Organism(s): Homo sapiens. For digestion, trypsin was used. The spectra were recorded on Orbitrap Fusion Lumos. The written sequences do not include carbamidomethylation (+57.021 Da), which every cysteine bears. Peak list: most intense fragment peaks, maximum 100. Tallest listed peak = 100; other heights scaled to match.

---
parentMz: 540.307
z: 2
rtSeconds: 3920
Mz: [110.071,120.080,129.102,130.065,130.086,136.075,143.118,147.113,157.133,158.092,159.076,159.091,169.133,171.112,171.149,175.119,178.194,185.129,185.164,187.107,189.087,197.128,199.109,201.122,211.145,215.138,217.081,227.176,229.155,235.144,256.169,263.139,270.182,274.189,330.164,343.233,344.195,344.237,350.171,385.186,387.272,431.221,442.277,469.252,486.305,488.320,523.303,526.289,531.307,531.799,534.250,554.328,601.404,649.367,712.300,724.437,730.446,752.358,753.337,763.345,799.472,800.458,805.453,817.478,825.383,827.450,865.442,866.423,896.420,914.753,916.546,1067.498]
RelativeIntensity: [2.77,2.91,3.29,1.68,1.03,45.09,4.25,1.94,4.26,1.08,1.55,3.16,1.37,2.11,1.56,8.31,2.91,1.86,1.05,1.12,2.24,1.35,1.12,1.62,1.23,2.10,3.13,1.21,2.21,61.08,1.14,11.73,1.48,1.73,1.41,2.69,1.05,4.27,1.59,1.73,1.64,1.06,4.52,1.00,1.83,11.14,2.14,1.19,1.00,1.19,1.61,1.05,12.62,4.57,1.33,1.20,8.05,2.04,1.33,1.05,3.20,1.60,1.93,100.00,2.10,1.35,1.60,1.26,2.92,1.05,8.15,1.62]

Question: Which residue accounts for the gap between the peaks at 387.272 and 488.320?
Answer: Gap 101.048: threonine (T), residue mass 101.048.

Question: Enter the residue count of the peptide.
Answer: It contains 9 residues.

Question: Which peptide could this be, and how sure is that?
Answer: YVSELTLVR
Conf.: 99%

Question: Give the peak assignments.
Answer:
m/z 136.075: imm. Y
m/z 158.092: y(1)-17
m/z 175.119: y(1)
m/z 187.107: int(VS)
m/z 189.087: int(SE-28)
m/z 197.128: int(LT-18)
m/z 215.138: int(LT)
m/z 217.081: int(SE)
m/z 235.144: a(2)
m/z 263.139: b(2)
m/z 274.189: y(2)
m/z 330.164: int(SEL)
m/z 350.171: b(3)
m/z 387.272: y(3)
m/z 488.320: y(4)
m/z 531.307: parent-18^2
m/z 531.799: parent-17^2
m/z 601.404: y(5)
m/z 730.446: y(6)
m/z 799.472: y(7)-18
m/z 800.458: y(7)-17
m/z 817.478: y(7)
m/z 916.546: y(8)

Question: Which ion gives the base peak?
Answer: It is y(7) at m/z 817.478: the last 7 residues (SELTLVR), charge 1+.

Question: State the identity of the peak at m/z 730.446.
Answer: The signal at m/z 730.446 is annotated y(6): the last 6 residues (ELTLVR), charge 1+.

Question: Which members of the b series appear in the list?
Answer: b2 and b3.